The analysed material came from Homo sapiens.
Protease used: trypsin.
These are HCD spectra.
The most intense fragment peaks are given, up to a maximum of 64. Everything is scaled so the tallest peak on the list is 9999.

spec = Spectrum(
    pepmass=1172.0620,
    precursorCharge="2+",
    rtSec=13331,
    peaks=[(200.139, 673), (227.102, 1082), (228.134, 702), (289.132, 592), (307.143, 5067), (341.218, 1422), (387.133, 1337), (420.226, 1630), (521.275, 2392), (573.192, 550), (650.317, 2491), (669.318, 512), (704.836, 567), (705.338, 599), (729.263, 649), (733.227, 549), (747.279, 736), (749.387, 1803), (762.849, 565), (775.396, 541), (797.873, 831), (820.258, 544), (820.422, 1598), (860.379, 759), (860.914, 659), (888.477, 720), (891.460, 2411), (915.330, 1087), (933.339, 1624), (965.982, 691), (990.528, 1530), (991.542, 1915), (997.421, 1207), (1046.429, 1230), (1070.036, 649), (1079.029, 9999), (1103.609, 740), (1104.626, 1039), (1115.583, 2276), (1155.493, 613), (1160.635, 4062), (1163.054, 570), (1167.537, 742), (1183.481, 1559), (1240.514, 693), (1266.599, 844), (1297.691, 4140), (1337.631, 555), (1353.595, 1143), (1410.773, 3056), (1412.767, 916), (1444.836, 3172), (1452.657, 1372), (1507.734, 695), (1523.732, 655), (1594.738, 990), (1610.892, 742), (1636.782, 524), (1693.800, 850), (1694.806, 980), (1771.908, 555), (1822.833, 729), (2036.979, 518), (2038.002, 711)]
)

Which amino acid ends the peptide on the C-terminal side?
Residue: lysine (K).

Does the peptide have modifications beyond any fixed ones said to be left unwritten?
Yes, list carbamidomethylation on C5, carbamidomethylation on C6 and carbamidomethylation on C20.

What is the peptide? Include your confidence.
1) ADPEC(cam)C(cam)SILHGLVAAVETLC(cam)K, high

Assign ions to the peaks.
307.143 [y2]; 420.226 [y3]; 521.275 [y4]; 650.317 [y5]; 749.387 [y6]; 820.422 [y7]; 891.460 [y8]; 990.528 [y9]; 1103.609 [y10]; 1160.635 [y11]; 1297.691 [y12]; 1410.773 [y13]; 1610.892 [y15]; 965.982 [y17^2+]; 1079.029 [y19^2+]; 573.192 [b5]; 733.227 [b6]; 820.258 [b7]; 933.339 [b8]; 1046.429 [b9]; 1183.481 [b10]; 1240.514 [b11]; 1353.595 [b12]; 1452.657 [b13]; 1594.738 [b15]; 797.873 [b15^2+]; 1693.800 [b16]; 1822.833 [b17]; 2036.979 [b19]; 289.132 [y2-H2O]; 915.330 [b8-H2O]; 1155.493 [a10]; 1163.054 [parent-H2O^2+]; 227.102 [internal PE]; 341.218 [internal GLVA]; 387.133 [internal PEC(cam)]; 747.279 [internal PEC(cam)C(cam)SI]; 1694.806 [b16 M+1]

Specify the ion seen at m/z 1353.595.
m/z 1353.595 is assigned as b12, that is, the first 12 residues (ADPECCSILHGL), charge 1+.

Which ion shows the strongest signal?
The annotation at m/z 1079.029 is y19^2+, which stands for the last 19 residues (PECCSILHGLVAAVETLCK), charge 2+.

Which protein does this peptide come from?
Integrator complex subunit 13 (INTS13, Q9NVM9), residues 115 to 135.